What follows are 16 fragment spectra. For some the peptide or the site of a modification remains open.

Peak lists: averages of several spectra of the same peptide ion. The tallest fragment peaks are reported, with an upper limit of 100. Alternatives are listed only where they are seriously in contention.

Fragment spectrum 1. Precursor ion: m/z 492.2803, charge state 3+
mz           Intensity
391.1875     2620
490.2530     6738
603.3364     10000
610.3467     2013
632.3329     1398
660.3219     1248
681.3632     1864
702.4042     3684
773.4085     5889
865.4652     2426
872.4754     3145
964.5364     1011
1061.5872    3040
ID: LN[Deamidated]GKPVYVLVESR
Probability: 99%
Theoretical neutral mass: 1473.8191 Da; Backbone bonds with an ion: 8 of 12
Interpreted peaks:
y3	391.1875
y4	490.2530
y5	603.3364
b6	610.3467
y12 2+	681.3632
y6	702.4042
b7	773.4085
y7	865.4652
b8	872.4754
y8	964.5364
y9	1061.5872

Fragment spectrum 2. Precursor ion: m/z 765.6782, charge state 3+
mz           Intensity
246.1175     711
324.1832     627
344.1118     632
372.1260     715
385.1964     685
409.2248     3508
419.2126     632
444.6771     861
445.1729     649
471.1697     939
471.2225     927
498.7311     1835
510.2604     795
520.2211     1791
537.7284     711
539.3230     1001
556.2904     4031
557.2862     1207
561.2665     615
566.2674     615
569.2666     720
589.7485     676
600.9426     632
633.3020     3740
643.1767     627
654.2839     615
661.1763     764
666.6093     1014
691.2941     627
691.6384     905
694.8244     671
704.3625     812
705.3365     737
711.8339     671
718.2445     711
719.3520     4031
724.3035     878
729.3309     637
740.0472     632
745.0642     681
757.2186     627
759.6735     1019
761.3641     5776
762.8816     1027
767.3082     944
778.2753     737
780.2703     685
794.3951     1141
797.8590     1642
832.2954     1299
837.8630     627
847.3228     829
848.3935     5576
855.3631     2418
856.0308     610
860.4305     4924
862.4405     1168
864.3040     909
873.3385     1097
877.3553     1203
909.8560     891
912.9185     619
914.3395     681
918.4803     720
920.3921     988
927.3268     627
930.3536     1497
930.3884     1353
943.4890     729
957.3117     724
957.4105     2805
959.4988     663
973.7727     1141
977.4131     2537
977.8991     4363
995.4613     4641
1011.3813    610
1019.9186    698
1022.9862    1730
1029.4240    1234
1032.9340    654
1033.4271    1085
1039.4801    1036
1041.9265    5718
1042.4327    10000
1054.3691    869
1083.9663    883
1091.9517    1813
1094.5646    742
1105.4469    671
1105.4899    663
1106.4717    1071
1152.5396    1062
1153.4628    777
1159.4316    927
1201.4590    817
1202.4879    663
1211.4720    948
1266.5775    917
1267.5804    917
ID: LVEDEDGDGVDGVFEYFPHR
Probability: 99%
Theoretical neutral mass: 2294.0128 Da; Backbone bonds with an ion: 13 of 19
Interpreted peaks:
b3-H2O	324.1832
y3	409.2248
y4	556.2904
y4 isotope	557.2862
y12 2+	711.8339
y5	719.3520
p-H2O 3+	759.6735
y14 2+	797.8590
y6	848.3935
y15 2+	855.3631
b8	873.3385
b9	930.3536
y17 2+	977.4131
y17 2+ isotope	977.8991
y7	995.4613
b10	1029.4240
y18-H2O 2+	1032.9340
y18-NH3 2+	1033.4271
y18 2+	1041.9265
y18 2+ isotope	1042.4327
b12	1201.4590
y10	1266.5775
y10 isotope	1267.5804

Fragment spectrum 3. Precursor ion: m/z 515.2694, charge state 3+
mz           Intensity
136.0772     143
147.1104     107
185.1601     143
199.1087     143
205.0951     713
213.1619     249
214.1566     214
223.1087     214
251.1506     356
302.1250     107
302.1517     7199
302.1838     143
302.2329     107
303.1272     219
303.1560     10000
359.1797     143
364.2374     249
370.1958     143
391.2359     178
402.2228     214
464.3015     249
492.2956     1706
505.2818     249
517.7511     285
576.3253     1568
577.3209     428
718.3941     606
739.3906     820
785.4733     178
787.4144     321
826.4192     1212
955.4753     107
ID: LHIGAPESYANMLK
Probability: 99%
Theoretical neutral mass: 1542.7864 Da; Backbone bonds with an ion: 10 of 13
Interpreted peaks:
immonium Y	136.0772
y1	147.1104
b2	251.1506
int NML	359.1797
b3	364.2374
y6 2+	370.1958
y3	391.2359
a5	464.3015
b5	492.2956
y4	505.2818
y9-H2O 2+	517.7511
y5	576.3253
y5 isotope	577.3209
b7	718.3941
y6	739.3906
b8-H2O	787.4144
y7	826.4192
y8	955.4753

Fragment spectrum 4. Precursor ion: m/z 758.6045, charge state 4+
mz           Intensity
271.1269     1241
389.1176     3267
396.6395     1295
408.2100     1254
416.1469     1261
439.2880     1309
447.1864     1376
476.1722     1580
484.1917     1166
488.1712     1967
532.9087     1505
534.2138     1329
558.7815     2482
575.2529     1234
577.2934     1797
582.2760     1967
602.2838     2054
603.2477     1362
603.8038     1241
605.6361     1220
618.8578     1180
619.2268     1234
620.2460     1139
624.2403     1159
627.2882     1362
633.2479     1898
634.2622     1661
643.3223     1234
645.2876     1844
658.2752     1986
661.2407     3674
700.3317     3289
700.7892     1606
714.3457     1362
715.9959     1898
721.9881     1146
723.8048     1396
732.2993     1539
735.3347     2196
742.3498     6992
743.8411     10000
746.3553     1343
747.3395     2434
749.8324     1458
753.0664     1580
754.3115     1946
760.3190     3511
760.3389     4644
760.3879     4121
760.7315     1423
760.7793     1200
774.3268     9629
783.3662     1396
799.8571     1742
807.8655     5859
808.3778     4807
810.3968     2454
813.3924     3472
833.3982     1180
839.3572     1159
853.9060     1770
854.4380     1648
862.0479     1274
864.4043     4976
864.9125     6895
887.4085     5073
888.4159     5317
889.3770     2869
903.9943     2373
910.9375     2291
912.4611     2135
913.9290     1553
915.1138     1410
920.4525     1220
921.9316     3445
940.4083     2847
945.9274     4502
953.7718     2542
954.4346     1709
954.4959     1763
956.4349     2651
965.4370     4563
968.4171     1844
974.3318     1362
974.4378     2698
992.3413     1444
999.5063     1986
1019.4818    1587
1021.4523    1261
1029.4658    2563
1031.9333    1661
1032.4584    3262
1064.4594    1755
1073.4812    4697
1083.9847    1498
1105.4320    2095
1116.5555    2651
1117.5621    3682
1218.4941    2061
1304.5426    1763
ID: [Acetyl]-MDDKELISQSDLQSFYQQQQQHHR
Probability: 95%
Theoretical neutral mass: 3030.3890 Da; Backbone bonds with an ion: 13 of 23
Interpreted peaks:
y4	577.2934
a5	633.2479
b5	661.2407
y10 2+	700.3317
b12-NH3 2+	700.7892
y11-NH3 2+	735.3347
y11 2+	743.8411
b6	774.3268
y12 2+	807.8655
y12 2+ isotope	808.3778
y6	833.3982
y13 2+	864.4043
y13 2+ isotope	864.9125
b7	887.4085
b7 isotope	888.4159
y22 3+	915.1138
y14 2+	921.9316
b8-H2O	956.4349
y15 2+	965.4370
b8	974.4378
y16 2+	1029.4658
y17-NH3 2+	1064.4594
b11	1304.5426

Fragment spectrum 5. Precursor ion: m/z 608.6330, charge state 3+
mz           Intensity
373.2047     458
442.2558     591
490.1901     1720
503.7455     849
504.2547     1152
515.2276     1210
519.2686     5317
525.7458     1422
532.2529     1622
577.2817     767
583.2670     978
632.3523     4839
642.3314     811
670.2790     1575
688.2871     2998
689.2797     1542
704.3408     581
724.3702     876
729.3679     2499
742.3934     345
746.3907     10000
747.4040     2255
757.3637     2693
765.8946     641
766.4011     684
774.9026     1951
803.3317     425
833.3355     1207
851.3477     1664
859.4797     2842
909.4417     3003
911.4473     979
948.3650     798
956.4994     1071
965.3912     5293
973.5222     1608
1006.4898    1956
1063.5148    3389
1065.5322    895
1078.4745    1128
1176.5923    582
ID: MKDDPTYNINISGDLK
Probability: 90%
Theoretical neutral mass: 1822.8771 Da; Backbone bonds with an ion: 7 of 15
Interpreted peaks:
b4	490.1901
y5	519.2686
y6	632.3523
b6-H2O	670.2790
b6	688.2871
b6 isotope	689.2797
y7-NH3	729.3679
y7	746.3907
y7 isotope	747.4040
b7-H2O	833.3355
b7	851.3477
y8	859.4797
b8-NH3	948.3650
y9-NH3	956.4994
b8	965.3912
y9	973.5222
b9	1078.4745

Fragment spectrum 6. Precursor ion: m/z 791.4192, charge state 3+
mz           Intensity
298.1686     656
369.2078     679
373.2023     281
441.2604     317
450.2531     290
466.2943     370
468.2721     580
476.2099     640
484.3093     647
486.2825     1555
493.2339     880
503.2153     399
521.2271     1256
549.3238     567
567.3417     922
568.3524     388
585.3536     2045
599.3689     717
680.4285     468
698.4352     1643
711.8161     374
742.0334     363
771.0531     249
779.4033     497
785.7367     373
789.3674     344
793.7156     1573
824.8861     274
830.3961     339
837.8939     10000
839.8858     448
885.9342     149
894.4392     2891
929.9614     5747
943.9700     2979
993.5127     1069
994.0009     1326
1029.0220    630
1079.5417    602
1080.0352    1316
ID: LTTAVVLPPGFVHDYISNC[Carbamidomethyl]IR
Probability: 90%
Theoretical neutral mass: 2371.2358 Da; Backbone bonds with an ion: 7 of 20
Interpreted peaks:
b3-H2O	298.1686
b4-H2O	369.2078
int TTAV	373.2023
b5-H2O	468.2721
b5	486.2825
b6-H2O	567.3417
b6-H2O isotope	568.3524
b6	585.3536
b7-H2O	680.4285
b7	698.4352
p-NH3 3+	785.7367
y13 2+	789.3674
y14 2+	837.8939
y15-NH3 2+	885.9342
y15 2+	894.4392
y16 2+	943.9700
y17 2+	993.5127
y17 2+ isotope	994.0009
y18 2+	1029.0220
y19 2+	1079.5417
y19 2+ isotope	1080.0352

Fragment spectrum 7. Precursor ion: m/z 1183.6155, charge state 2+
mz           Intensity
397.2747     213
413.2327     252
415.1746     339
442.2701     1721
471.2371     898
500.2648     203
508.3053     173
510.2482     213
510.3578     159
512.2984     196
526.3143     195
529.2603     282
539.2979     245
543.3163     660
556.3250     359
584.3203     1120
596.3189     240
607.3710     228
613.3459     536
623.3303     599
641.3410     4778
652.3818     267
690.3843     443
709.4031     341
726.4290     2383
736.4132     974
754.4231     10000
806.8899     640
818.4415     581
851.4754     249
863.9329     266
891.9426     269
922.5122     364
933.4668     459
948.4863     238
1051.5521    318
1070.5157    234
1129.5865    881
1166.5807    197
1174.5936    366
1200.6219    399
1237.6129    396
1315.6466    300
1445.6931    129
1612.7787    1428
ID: LLDELGIPAEDAPVDQFTPLGR
Probability: 99%
Theoretical neutral mass: 2365.2165 Da; Backbone bonds with an ion: 15 of 21
Interpreted peaks:
int ELGI	413.2327
int DELG	415.1746
y4	442.2701
b4	471.2371
y5	543.3163
a5	556.3250
b5	584.3203
a6	613.3459
b6-H2O	623.3303
b6	641.3410
y6	690.3843
a7	726.4290
b7-H2O	736.4132
b7	754.4231
y15 2+	806.8899
y7	818.4415
b8	851.4754
y17 2+	891.9426
b9	922.5122
y8	933.4668
y18 2+	948.4863
b10	1051.5521
y20 2+	1070.5157
y10	1129.5865
b11	1166.5807
p-H2O 2+	1174.5936
y11	1200.6219
b12	1237.6129
y12	1315.6466
y15	1612.7787

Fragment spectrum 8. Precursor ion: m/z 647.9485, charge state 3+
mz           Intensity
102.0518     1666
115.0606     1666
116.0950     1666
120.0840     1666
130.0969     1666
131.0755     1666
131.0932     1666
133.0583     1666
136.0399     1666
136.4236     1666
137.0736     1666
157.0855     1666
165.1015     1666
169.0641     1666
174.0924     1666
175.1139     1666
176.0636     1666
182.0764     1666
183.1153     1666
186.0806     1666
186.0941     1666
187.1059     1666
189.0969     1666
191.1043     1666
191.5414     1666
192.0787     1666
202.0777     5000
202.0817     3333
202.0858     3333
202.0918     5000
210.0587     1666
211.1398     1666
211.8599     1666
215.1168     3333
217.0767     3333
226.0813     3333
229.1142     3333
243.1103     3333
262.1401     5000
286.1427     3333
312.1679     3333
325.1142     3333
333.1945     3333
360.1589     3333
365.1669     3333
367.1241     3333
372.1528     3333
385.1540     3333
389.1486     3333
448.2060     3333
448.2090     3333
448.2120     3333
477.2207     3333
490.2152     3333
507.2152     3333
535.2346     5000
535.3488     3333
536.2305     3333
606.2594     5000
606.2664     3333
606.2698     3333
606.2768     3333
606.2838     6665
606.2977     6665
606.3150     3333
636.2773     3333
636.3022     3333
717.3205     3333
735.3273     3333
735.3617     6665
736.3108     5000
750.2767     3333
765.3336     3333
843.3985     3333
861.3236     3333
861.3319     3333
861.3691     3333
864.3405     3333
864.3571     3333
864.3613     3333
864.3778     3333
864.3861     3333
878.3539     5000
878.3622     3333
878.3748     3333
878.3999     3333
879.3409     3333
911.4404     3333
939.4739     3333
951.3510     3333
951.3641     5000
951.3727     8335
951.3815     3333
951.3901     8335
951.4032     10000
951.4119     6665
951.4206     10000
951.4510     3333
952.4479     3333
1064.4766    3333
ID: NSASFENQLSEEASDADK
Probability: 99%
Theoretical neutral mass: 1940.8236 Da; Backbone bonds with an ion: 12 of 17
Interpreted peaks:
immonium E	102.0518
a2	174.0924
b2	202.0817
y2	262.1401
b4	360.1589
y4	448.2060
b5	507.2152
y5	535.2346
y5 isotope	536.2305
y6	606.2698
b6	636.2773
y7-H2O	717.3205
y7	735.3273
b8-NH3	861.3319
y8	864.3571
b8	878.3622
y9	951.3901
y10	1064.4766

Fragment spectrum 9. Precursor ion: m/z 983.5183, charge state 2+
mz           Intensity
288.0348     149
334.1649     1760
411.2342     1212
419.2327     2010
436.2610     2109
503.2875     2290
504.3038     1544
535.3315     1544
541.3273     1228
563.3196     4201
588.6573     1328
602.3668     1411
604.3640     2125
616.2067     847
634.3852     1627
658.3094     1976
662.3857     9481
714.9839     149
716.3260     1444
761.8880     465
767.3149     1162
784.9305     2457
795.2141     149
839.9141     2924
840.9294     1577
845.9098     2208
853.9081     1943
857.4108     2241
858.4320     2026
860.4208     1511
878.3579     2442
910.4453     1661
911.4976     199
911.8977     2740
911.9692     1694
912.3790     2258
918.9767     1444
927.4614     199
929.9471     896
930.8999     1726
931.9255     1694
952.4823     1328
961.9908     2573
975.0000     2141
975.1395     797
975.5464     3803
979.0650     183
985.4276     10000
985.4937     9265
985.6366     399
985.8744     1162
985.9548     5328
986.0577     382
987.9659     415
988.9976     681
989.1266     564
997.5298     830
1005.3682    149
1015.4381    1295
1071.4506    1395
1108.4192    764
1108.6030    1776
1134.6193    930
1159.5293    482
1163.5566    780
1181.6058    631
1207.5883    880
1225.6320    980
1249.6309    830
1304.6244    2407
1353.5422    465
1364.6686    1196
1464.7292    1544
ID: LNVHVVPHTHDDVGWLK
Probability: 99%
Theoretical neutral mass: 1965.0221 Da; Backbone bonds with an ion: 10 of 16
Interpreted peaks:
y4	503.2875
a5	535.3315
b5	563.3196
y5	602.3668
a6	634.3852
b6	662.3857
b15 2+	853.9081
b16 2+	910.4453
p-NH3 2+	975.0000
b9	997.5298
b10	1134.6193
y10	1207.5883
b11	1249.6309
y11	1304.6244
b12	1364.6686

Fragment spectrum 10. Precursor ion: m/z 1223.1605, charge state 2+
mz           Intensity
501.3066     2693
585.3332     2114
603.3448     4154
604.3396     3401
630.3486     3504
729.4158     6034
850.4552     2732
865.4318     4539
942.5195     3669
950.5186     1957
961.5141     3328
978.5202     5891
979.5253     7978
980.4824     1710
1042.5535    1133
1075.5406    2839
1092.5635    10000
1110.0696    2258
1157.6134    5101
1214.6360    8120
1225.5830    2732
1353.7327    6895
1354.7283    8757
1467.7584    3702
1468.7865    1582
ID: LLFQTFDLNPVNTNVVENIVR
Probability: 99%
Theoretical neutral mass: 2444.3064 Da; Backbone bonds with an ion: 10 of 20
Interpreted peaks:
y4	501.3066
b5-H2O	585.3332
b5	603.3448
b5 isotope	604.3396
y5	630.3486
y6	729.4158
b7	865.4318
y8	942.5195
a8	950.5186
b8	978.5202
b9-NH3	1075.5406
b9	1092.5635
y19 2+	1110.0696
y10	1157.6134
p-NH3 2+	1214.6360
y12	1353.7327
y12 isotope	1354.7283
y13	1467.7584

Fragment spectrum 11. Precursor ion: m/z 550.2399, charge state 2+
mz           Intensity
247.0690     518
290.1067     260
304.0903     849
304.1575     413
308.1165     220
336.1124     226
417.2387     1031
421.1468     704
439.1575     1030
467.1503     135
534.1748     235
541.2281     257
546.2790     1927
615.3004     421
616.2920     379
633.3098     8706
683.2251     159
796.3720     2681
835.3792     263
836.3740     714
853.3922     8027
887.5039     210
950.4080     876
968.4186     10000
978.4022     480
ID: MN[Deamidated]GYSEIER
Probability: 99%
Theoretical neutral mass: 1098.4652 Da; Backbone bonds with an ion: 7 of 8
Interpreted peaks:
b2	247.0690
int GYS-H2O	290.1067
b3	304.0903
y2	304.1575
int GYS	308.1165
int N[Deamidated]GY	336.1124
y3	417.2387
a4	439.1575
b4	467.1503
p-H2O 2+	541.2281
y4	546.2790
y5-H2O	615.3004
y5-NH3	616.2920
y5	633.3098
b6	683.2251
y6	796.3720
y7-H2O	835.3792
y7-NH3	836.3740
y7	853.3922
y8-H2O	950.4080
y8	968.4186

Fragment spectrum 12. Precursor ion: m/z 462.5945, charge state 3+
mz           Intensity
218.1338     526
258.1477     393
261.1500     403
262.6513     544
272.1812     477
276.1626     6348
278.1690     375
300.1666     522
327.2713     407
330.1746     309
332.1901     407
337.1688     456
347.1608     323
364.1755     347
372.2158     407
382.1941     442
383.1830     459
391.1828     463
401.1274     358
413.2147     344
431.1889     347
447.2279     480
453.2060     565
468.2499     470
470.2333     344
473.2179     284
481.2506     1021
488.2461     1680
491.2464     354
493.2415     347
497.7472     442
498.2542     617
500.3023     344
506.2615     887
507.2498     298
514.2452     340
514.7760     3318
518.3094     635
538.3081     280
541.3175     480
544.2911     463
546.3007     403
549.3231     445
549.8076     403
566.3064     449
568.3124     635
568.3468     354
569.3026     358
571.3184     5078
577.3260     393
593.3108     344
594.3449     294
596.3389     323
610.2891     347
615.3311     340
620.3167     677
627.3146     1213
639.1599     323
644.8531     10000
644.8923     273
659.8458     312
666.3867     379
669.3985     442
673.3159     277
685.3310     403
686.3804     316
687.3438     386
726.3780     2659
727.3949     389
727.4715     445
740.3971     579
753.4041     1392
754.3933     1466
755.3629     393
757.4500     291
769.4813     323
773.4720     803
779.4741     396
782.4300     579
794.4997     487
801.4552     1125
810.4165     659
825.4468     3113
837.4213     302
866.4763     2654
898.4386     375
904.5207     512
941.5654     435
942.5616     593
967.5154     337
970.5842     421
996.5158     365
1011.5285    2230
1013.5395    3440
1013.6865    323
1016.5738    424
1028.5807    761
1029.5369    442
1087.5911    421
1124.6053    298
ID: PFLWVVRPDTR
Probability: 99%
Theoretical neutral mass: 1384.7616 Da; Backbone bonds with an ion: 8 of 10
Interpreted peaks:
y2-H2O	258.1477
y2	276.1626
int LW	300.1666
y6 2+	372.2158
y3	391.1828
y7-NH3 2+	413.2147
int FLW	447.2279
int VRPD	468.2499
y4-H2O	470.2333
y4	488.2461
y8-NH3 2+	506.2615
y8 2+	514.7760
int WVVR	541.3175
b4	544.2911
int FLWV	546.3007
y9 2+	571.3184
y5-NH3	627.3146
y10 2+	644.8531
y6-NH3	726.3780
y7-NH3	825.4468
y8-NH3	1011.5285
y8	1028.5807
y9-NH3	1124.6053

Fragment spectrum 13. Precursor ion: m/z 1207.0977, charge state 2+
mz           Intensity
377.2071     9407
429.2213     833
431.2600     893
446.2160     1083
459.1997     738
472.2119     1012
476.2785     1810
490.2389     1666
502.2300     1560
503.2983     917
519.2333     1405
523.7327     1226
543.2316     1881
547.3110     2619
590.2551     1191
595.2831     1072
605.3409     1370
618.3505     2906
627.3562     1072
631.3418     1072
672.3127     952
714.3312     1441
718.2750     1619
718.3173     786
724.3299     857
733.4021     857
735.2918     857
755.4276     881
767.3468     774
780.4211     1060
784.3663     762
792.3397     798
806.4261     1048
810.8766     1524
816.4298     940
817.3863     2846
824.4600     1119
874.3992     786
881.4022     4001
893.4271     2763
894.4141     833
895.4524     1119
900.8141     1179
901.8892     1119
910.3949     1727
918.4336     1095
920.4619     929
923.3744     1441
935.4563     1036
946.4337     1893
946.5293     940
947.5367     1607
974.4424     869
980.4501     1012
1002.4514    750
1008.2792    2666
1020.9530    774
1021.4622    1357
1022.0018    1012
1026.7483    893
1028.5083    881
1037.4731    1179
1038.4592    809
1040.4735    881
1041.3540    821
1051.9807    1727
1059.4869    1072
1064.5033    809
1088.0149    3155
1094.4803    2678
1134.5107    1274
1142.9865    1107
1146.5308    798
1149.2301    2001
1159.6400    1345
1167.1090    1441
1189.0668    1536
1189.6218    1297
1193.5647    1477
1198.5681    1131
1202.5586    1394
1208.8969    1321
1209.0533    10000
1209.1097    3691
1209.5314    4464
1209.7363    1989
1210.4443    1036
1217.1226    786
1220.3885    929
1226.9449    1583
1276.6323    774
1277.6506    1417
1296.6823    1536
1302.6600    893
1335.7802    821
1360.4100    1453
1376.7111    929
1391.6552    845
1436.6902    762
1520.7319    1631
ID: LLFQEFDSGTEAESQLAAVTTR
Probability: 90%
Theoretical neutral mass: 2412.1809 Da; Backbone bonds with an ion: 9 of 21
Interpreted peaks:
y3	377.2071
y4	476.2785
y5	547.3110
y6	618.3505
b5	631.3418
b7	893.4271
y9	946.5293
b8	980.4501
b9	1037.4731
b9 isotope	1038.4592
p-NH3 2+	1198.5681
y13	1376.7111
y15	1520.7319

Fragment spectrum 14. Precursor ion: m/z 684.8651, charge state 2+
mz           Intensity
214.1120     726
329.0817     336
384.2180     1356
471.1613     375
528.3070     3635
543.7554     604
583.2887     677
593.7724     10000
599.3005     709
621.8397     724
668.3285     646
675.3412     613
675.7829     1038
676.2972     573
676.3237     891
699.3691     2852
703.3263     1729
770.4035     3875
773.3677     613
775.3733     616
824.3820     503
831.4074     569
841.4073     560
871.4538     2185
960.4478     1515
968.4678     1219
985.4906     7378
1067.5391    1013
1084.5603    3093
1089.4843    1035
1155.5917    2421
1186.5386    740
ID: NVAVNTAGNPNIGK
Probability: 99%
Theoretical neutral mass: 1367.7157 Da; Backbone bonds with an ion: 7 of 13
Interpreted peaks:
b2	214.1120
b4	384.2180
y5	528.3070
b6	599.3005
y7	699.3691
y8	770.4035
b9-NH3	824.3820
b9	841.4073
y9	871.4538
y10-NH3	968.4678
y10	985.4906
y11-NH3	1067.5391
y11	1084.5603
y12	1155.5917

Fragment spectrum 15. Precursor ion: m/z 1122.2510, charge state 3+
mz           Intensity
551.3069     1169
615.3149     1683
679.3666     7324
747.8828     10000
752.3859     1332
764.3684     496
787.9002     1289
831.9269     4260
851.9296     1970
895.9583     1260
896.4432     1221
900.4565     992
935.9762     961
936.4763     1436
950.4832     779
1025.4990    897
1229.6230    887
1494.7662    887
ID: PGLSPVQPSSPTQVQAQPAPPAPPATVQTADTTK
Probability: 60%
Next best: something unlisted [40%]
Interpreted peaks:
b6	551.3069
y12 2+	615.3149
b7	679.3666
y15 2+	747.8828
y7	764.3684
y17 2+	831.9269
y18 2+	895.9583
b10	950.4832
y12	1229.6230
y15	1494.7662

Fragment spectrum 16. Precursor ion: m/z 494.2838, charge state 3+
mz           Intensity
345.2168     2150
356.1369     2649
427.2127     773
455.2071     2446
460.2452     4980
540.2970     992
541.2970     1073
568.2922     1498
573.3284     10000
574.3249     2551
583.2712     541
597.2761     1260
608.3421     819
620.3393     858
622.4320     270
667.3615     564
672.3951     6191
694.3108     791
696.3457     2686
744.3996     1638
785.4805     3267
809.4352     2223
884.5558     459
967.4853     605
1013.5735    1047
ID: LQPEEVLVLDAVR
Probability: 99%
Theoretical neutral mass: 1479.8297 Da; Backbone bonds with an ion: 8 of 12
Interpreted peaks:
y3	345.2168
int PEE	356.1369
int PEEV	455.2071
y4	460.2452
int PEEVL	568.2922
y5	573.3284
y5 isotope	574.3249
b5	597.2761
y11 2+	620.3393
int PEEVLV	667.3615
y6	672.3951
b6	696.3457
y7	785.4805
b7	809.4352
y8	884.5558
y9	1013.5735

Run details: Organism of origin: Zea mays. Frag. method: CID.